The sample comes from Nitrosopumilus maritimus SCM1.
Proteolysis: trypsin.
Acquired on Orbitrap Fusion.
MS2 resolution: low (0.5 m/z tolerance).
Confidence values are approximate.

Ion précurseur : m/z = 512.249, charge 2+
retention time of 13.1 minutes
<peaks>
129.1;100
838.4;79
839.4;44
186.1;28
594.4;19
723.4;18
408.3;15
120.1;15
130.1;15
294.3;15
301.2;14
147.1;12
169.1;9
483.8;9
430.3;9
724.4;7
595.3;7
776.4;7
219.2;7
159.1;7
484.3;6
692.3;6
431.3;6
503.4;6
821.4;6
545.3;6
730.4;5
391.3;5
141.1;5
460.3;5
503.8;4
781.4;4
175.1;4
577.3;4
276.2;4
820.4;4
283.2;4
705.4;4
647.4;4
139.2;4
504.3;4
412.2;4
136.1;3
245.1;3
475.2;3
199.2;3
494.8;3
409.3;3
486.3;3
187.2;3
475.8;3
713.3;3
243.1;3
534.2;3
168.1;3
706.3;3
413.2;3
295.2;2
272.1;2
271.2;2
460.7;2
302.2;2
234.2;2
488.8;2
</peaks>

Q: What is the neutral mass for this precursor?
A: In daltons, 1022.483, from (m/z − 1.00728) × 2.

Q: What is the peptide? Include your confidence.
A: GKDEWNFK
Assignment confidence: 99%

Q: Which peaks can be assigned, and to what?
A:
* 120.1 = F immonium
* 129.1 = y1-H2O
* 147.1 = y1
* 159.1 = W immonium
* 168.1 = b2-H2O
* 169.1 = b2-NH3
* 186.1 = b2
* 276.2 = y2-H2O
* 283.2 = b3-H2O
* 294.3 = y2
* 301.2 = b3
* 391.3 = y3-NH3
* 408.3 = y3
* 409.3 = y3 isotope
* 412.2 = b4-H2O
* 430.3 = b4
* 483.8 = y7++
* 577.3 = y4-NH3
* 594.4 = y4
* 595.3 = y4 isotope
* 705.4 = y5-H2O
* 713.3 = b6-NH3
* 723.4 = y5
* 724.4 = y5 isotope
* 730.4 = b6
* 820.4 = y6-H2O
* 821.4 = y6-NH3
* 838.4 = y6
* 839.4 = y6 isotope

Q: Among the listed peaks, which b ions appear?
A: b2, b3, b4 and b6.

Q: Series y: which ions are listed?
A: y1, y2, y3, y4, y5, y6 and y7.